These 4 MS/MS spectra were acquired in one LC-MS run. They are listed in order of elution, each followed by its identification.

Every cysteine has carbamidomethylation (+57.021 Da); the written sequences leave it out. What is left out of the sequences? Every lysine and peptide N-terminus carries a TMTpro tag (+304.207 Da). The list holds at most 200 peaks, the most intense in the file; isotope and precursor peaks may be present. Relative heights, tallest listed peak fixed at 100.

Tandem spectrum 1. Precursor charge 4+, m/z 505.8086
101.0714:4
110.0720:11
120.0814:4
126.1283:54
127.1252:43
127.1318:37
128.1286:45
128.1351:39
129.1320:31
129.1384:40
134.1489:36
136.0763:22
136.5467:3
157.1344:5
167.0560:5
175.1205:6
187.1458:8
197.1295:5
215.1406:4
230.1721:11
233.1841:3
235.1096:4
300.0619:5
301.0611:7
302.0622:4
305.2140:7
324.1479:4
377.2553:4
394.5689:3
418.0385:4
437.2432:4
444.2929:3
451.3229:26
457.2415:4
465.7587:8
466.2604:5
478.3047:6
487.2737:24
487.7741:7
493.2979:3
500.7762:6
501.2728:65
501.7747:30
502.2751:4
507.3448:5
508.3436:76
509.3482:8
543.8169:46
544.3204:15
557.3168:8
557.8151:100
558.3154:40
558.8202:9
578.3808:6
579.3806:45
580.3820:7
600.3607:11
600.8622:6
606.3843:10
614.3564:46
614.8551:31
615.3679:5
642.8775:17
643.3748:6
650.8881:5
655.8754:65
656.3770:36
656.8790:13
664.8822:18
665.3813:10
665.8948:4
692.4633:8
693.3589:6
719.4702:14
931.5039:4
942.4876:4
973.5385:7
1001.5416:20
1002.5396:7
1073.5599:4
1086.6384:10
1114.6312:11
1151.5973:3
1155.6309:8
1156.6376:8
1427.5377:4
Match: RPGEEGAILTLAGK
Match probability: 99%
Error: +3.9 ppm; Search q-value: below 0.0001; Stretches of unproven order: R1-E5
Fragment ions: {"126.1283": "tag reporter", "127.1252": "tag reporter", "127.1318": "tag reporter", "128.1286": "tag reporter", "128.1351": "tag reporter", "129.1320": "tag reporter", "129.1384": "tag reporter", "134.1489": "tag reporter", "187.1458": "int. LT-CO", "197.1295": "int. LT-H2O", "215.1406": "int. LT", "305.2140": "whole tag", "437.2432": "b5 2+", "451.3229": "y1", "457.2415": "b6-NH3 2+", "465.7587": "b6 2+", "466.2604": "b6 2+ isotope", "501.2728": "b7 2+", "501.7747": "b7 2+ isotope", "502.2751": "b7 2+ 2nd isotope", "508.3436": "y2", "509.3482": "y2 isotope", "557.8151": "b8 2+", "558.3154": "b8 2+ isotope", "558.8202": "b8 2+ 2nd isotope", "579.3806": "y3", "580.3820": "y3 isotope", "614.3564": "b9 2+", "614.8551": "b9 2+ isotope", "655.8754": "b10-H2O 2+", "656.3770": "b10-H2O 2+ isotope", "656.8790": "b10-H2O 2+ 2nd isotope", "664.8822": "b10 2+", "665.3813": "b10 2+ isotope", "692.4633": "y4", "973.5385": "a7", "1001.5416": "b7", "1002.5396": "b7 isotope", "1114.6312": "b8"}

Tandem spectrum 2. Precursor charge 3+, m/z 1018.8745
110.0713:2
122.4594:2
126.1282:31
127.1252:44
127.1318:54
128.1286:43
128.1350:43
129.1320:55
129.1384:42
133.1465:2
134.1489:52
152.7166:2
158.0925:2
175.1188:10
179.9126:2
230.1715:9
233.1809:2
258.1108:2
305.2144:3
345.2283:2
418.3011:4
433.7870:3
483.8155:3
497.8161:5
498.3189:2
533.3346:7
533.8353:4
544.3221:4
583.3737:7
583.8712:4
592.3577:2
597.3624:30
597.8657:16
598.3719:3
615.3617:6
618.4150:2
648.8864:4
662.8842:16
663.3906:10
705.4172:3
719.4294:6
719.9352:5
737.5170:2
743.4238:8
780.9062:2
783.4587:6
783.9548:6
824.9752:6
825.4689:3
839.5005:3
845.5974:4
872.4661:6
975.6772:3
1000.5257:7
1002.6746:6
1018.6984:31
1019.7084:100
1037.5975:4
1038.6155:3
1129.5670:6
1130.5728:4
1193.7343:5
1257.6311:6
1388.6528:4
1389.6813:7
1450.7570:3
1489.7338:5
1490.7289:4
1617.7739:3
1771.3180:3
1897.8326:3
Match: KEQAQMLQTMQEQEQAAQGLR
Match probability: 99%
Error: +4.4 ppm; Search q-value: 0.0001; Stretches of unproven order: A17-Q18, G19-L20
Fragment ions: {"126.1282": "tag reporter", "127.1252": "tag reporter", "127.1318": "tag reporter", "128.1286": "tag reporter", "128.1350": "tag reporter", "129.1320": "tag reporter", "129.1384": "tag reporter", "133.1465": "tag reporter", "134.1489": "tag reporter", "158.0925": "y1-NH3", "175.1188": "y1", "258.1108": "int. EQ", "305.2144": "whole tag", "345.2283": "y3", "433.7870": "b2 2+", "497.8161": "b3 2+", "498.3189": "b3 2+ isotope", "533.3346": "b4 2+", "533.8353": "b4 2+ isotope", "544.3221": "y5", "597.3624": "b5 2+", "597.8657": "b5 2+ isotope", "598.3719": "b5 2+ 2nd isotope", "615.3617": "y6", "662.8842": "b6 2+", "663.3906": "b6 2+ isotope", "719.4294": "b7 2+", "719.9352": "b7 2+ isotope", "737.5170": "b1", "743.4238": "y7", "783.4587": "b8 2+", "783.9548": "b8 2+ isotope", "824.9752": "b9-H2O 2+", "872.4661": "y8", "1000.5257": "y9", "1129.5670": "y10", "1130.5728": "y10 isotope", "1193.7343": "b5", "1257.6311": "y11", "1388.6528": "y12", "1489.7338": "y13", "1490.7289": "y13 isotope", "1617.7739": "y14"}

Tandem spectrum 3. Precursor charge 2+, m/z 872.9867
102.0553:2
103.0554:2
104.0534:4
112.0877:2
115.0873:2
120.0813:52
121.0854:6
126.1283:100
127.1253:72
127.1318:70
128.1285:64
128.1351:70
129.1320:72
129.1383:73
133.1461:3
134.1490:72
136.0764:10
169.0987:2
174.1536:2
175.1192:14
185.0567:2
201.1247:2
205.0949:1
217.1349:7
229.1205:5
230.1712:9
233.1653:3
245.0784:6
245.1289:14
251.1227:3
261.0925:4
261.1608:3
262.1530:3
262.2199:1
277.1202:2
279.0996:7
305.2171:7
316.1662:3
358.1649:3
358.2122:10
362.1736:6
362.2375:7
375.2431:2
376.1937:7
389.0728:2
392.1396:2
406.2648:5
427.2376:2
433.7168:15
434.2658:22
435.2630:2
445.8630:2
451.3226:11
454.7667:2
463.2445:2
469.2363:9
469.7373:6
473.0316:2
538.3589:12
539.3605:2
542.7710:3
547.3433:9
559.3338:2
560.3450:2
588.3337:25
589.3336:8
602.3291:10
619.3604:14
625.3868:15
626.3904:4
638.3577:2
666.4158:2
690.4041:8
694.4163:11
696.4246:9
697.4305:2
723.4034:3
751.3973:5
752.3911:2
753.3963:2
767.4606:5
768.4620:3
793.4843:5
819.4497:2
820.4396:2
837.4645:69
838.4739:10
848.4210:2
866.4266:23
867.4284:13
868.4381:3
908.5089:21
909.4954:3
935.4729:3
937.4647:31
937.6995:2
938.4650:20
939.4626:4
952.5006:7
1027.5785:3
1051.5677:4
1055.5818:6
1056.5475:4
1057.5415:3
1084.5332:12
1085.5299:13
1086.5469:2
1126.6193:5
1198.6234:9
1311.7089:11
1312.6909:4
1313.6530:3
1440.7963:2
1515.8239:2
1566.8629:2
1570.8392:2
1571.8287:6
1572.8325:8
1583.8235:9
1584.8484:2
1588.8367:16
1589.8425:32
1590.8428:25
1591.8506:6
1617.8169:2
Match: EIFVDFAPFLSR
Match probability: 99%
Error: +3.9 ppm; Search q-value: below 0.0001; Stretches of unproven order: P8-F9
Fragment ions: {"102.0553": "imm(E)", "112.0877": "imm(R-NH3)", "120.0813": "imm(F)", "121.0854": "imm(F) isotope", "126.1283": "tag reporter", "127.1253": "tag reporter", "127.1318": "tag reporter", "128.1285": "tag reporter", "128.1351": "tag reporter", "129.1320": "tag reporter", "129.1383": "tag reporter", "133.1461": "tag reporter", "134.1490": "tag reporter", "175.1192": "y1", "245.1289": "y2-NH3", "262.1530": "y2", "305.2171": "whole tag", "316.1662": "int. FAP", "358.2122": "y3-NH3", "362.1736": "int. FVD", "375.2431": "y3", "406.2648": "a1", "434.2658": "b1", "547.3433": "b2", "602.3291": "y5-NH3", "619.3604": "y5", "666.4158": "a3", "690.4041": "y6", "694.4163": "b3", "793.4843": "b4", "819.4497": "y7-H2O", "820.4396": "y7-NH3", "837.4645": "y7", "838.4739": "y7 isotope", "908.5089": "b5", "935.4729": "y8-NH3", "952.5006": "y8", "1051.5677": "y9", "1055.5818": "b6", "1126.6193": "b7", "1198.6234": "y10", "1311.7089": "y11", "1570.8392": "b11"}
Apparently also in the isolation window: GPEYDAFLDEFMEAASSK/3 at m/z 872.44, with y1 451.3226, y2 538.3589, b3 588.3337, y3 625.3868, y4 696.4246, b4 751.3973, y5 767.4606, b5 866.4266, b6 937.4647, b7 1084.5332

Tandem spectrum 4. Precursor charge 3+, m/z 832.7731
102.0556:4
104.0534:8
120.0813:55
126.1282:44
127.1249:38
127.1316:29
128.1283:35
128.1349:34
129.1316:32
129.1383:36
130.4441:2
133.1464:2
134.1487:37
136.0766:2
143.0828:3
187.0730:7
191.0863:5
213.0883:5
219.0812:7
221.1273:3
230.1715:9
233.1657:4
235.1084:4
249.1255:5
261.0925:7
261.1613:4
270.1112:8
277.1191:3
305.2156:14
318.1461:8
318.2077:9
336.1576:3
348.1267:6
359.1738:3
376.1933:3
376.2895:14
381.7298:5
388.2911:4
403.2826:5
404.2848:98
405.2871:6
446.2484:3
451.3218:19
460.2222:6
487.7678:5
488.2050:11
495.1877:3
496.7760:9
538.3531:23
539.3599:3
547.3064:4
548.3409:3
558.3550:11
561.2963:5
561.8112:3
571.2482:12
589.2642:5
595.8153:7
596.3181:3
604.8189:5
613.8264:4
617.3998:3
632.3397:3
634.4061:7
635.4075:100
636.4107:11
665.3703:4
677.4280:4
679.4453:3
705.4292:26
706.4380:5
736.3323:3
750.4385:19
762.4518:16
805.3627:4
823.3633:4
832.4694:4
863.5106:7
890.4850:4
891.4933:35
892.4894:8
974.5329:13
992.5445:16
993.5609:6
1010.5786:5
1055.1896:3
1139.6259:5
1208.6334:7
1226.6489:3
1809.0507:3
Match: VPGFGETFSMEFLDPSK
Match probability: 99%
Error: +2.9 ppm; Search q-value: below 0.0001; Stretches of unproven order: P2-G3, M10-E11
Fragment ions: {"102.0556": "imm(E)", "104.0534": "imm(M)", "120.0813": "imm(F)", "126.1282": "tag reporter", "127.1249": "tag reporter", "127.1316": "tag reporter", "128.1283": "tag reporter", "128.1349": "tag reporter", "129.1316": "tag reporter", "129.1383": "tag reporter", "133.1464": "tag reporter", "134.1487": "tag reporter", "187.0730": "int. GE", "191.0863": "int. SM-CO", "213.0883": "int. DP", "219.0812": "int. SM", "221.1273": "int. TF-CO", "233.1657": "int. FL-CO", "235.1084": "int. FS", "249.1255": "int. TF", "261.0925": "int. ME", "261.1613": "int. FL", "277.1191": "int. EF", "305.2156": "whole tag", "318.1461": "int. TFS-H2O", "318.2077": "y3 2+", "336.1576": "int. TFS", "348.1267": "int. SME", "359.1738": "int. PGFG", "376.2895": "a1", "404.2848": "b1", "405.2871": "b1 isotope", "451.3218": "y1", "538.3531": "y2", "539.3599": "y2 isotope", "558.3550": "b3", "561.8112": "y7-NH3 2+", "589.2642": "int. PGFGET", "617.3998": "y3-H2O", "635.4075": "y3", "636.4107": "y3 isotope", "705.4292": "b4", "706.4380": "b4 isotope", "750.4385": "y4", "762.4518": "b5", "863.5106": "y5", "891.4933": "b6", "892.4894": "b6 isotope", "974.5329": "b7-H2O", "992.5445": "b7", "993.5609": "y6-NH3", "1010.5786": "y6", "1139.6259": "b8", "1208.6334": "b9-H2O", "1226.6489": "b9"}

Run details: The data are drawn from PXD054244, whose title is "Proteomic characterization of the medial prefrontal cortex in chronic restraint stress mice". This one is from Mus musculus. Recorded for this sample: material: medial prefrontal cortex. Enzymatic digestion was performed using trypsin. Which instrument? Orbitrap Fusion Lumos.